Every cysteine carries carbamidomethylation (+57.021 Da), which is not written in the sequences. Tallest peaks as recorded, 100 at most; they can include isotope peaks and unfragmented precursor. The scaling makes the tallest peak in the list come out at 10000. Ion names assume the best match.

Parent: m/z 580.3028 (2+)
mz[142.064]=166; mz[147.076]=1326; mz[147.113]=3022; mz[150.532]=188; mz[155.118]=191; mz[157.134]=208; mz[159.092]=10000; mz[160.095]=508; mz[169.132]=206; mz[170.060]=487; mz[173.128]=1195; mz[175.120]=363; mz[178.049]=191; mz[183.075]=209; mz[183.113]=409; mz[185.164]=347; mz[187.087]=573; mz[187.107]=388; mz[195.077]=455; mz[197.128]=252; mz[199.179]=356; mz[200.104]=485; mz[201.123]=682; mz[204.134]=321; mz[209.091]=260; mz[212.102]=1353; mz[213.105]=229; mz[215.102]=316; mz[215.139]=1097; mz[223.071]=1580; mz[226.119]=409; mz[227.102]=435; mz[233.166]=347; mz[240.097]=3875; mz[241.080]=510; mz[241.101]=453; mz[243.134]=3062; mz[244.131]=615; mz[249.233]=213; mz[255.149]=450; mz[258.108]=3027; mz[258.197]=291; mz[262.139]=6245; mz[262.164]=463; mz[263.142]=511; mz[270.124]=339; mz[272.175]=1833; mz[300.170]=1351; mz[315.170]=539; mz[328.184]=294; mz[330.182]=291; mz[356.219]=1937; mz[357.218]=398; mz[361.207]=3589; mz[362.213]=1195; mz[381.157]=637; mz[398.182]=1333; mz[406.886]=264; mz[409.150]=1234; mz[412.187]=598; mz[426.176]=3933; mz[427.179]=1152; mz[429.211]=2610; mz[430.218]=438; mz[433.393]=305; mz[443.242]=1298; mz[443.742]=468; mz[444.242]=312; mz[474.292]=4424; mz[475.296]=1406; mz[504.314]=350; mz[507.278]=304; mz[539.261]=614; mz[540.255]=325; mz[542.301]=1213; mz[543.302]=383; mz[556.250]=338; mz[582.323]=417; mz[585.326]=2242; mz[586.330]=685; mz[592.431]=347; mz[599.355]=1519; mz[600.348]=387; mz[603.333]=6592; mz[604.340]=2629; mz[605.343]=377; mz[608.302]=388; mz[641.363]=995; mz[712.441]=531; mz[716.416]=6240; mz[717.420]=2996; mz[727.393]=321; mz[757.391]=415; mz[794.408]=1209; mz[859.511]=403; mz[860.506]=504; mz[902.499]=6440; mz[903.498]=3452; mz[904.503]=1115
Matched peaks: 147.113 is y1 +K, 262.139 is y2 +D, 361.207 is y3 +V, 474.292 is y4 +L, 603.333 is y5 +E, 716.416 is y6 +L, 902.499 is y7 +W, 258.108 is b2 +EQ, 244.131 is y2-H2O, 585.326 is y5-H2O, 443.242 is y7-NH3++, 240.097 is b2-H2O, 241.080 is b2-NH3, 426.176 is b3-H2O, 539.261 is b4-H2O, 187.107 is internal VD-CO, 215.102 is internal VD, 215.139 is internal LE-CO, 243.134 is internal LE, 272.175 is internal WL-CO, 300.170 is internal WL, 328.184 is internal LVD, 356.219 is internal LEL, 429.211 is internal WLE, 159.092 is imm W, 160.095 is imm W M+1, 241.101 is b2-H2O M+1, 263.142 is y2 M+1, 362.213 is y3 M+1, 427.179 is b3-H2O M+1, 430.218 is internal WLE M+1, 443.742 is y7-NH3++ M+1, 444.242 is y7-NH3++ M+2, 475.296 is y4 M+1, 586.330 is y5-H2O M+1, 604.340 is y5 M+1, 605.343 is y5 M+2, 717.420 is y6 M+1, 903.498 is y7 M+1, 904.503 is y7 M+2
Proposed sequence: EQWLELVDK
Chance of being right: 99%
Monoisotopic mass: 1158.5921 Da; Intensity explained: 75%; Bond coverage: 7 of 8; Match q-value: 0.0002; Protein: Phosphatidylglycerol--prolipoprotein diacylglyceryl transferase (lgt, P60967); Protein positions: 197-205; Residues whose order the peaks leave open: E1-Q2

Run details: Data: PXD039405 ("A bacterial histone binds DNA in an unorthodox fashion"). Sample details: organism: Bdellovibrio bacteriovorus; material: cells; extract: whole cell extract; method: Q Exactive, HCD, 120 min gradient. Digested with trypsin. Precursors were fragmented using HCD.